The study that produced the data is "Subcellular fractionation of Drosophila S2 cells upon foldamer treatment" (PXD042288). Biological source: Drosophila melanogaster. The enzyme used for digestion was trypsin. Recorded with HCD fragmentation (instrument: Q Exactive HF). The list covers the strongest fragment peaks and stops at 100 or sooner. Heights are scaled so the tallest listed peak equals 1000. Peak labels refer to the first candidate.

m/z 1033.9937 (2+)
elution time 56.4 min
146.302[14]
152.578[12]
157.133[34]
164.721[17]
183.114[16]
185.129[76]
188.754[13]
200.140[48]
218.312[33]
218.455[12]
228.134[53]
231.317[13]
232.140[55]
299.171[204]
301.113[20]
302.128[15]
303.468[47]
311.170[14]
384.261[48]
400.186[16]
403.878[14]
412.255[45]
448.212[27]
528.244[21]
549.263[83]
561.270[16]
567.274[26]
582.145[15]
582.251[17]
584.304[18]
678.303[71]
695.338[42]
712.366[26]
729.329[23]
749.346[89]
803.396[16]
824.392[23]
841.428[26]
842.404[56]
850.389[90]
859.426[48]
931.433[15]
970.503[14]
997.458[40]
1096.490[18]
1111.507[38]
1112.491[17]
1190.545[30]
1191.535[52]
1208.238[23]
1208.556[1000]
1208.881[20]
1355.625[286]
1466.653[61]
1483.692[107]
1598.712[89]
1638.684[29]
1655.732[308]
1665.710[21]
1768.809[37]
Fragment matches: 232.140 is y2 +GR, 448.212 is y4 +SE, 549.263 is y5 +T, 678.303 is y6 +E, 749.346 is y7 +A, 850.389 is y8 +T, 997.458 is y9 +F, 1111.507 is y10 +N, 1208.556 is y11 +P, 1355.625 is y12 +F, 1483.692 is y13 +Q, 1598.712 is y14 +D, 1655.732 is y15 +G, 1768.809 is y16 +I, 185.129 is b2 +AL, 299.171 is b3 +N, 412.255 is b4 +I, 584.304 is b6 +GD, 712.366 is b7 +Q, 859.426 is b8 +F, 1190.545 is y11-H2O, 1191.535 is y11-NH3, 1466.653 is y13-NH3, 1638.684 is y15-NH3, 567.274 is b6-NH3, 695.338 is b7-NH3, 841.428 is b8-H2O, 842.404 is b8-NH3, 157.133 is a2, 384.261 is a4, 200.140 is LN-CO internal, 228.134 is LN internal, 301.113 is GDQ internal, 400.186 is NIGD internal
Proposed peptide: ALNIGDQFPNFTAETSEGR (confidence 0.99)
Elemental formula: C89H135N25O32
Observed mass: 2065.973 Da